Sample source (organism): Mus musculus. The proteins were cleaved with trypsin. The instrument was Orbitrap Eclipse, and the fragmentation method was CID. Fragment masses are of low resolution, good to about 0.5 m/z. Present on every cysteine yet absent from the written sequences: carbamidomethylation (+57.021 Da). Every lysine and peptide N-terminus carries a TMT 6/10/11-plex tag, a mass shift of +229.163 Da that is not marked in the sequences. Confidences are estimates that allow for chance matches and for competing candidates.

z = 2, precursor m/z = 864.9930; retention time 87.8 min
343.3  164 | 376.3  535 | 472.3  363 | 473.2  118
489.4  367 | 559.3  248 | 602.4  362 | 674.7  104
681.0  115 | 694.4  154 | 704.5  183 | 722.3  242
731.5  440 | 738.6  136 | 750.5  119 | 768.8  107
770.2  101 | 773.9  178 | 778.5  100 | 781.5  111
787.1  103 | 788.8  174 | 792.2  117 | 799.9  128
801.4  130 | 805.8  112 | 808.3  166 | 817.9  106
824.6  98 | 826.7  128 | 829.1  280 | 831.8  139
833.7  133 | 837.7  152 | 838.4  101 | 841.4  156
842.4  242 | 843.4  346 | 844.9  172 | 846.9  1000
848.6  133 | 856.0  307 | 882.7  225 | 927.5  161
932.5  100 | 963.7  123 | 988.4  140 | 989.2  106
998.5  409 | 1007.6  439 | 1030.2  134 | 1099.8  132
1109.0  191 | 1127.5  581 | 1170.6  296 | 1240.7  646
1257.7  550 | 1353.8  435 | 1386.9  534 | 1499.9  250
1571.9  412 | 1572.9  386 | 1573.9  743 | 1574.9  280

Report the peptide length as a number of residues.
The peptide is 10 residues long.

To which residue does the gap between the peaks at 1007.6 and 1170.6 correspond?
The difference is 163.0, which corresponds to tyrosine (Y), residue mass 163.1.

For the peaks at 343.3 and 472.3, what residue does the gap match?
They sit 129.0 apart, and that matches glutamate (E) (residue mass 129.0).

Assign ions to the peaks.
376.3 → y1 +K
489.4 → y2 +L
602.4 → y3 +L
731.5 → y4 +E
1007.6 → y6 +FE
1170.6 → y7 +Y
1257.7 → y8 +S
1386.9 → y9 +E
343.3 → b1 +L
472.3 → b2 +E
559.3 → b3 +S
722.3 → b4 +Y
998.5 → b6 +FE
1127.5 → b7 +E
1240.7 → b8 +L
1353.8 → b9 +L
704.5 → b4-18
694.4 → a4
856.0 → parent-18^2
473.2 → b2 M+1

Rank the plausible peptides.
{"LESYFEELLK": "very high"}

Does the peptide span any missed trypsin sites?
Missed sites: 0.

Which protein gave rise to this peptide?
Transcription intermediary factor 1-alpha (Trim24, Q64127), residues 994 to 1003.

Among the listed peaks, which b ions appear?
b1, b2, b3, b4, b6, b7, b8 and b9.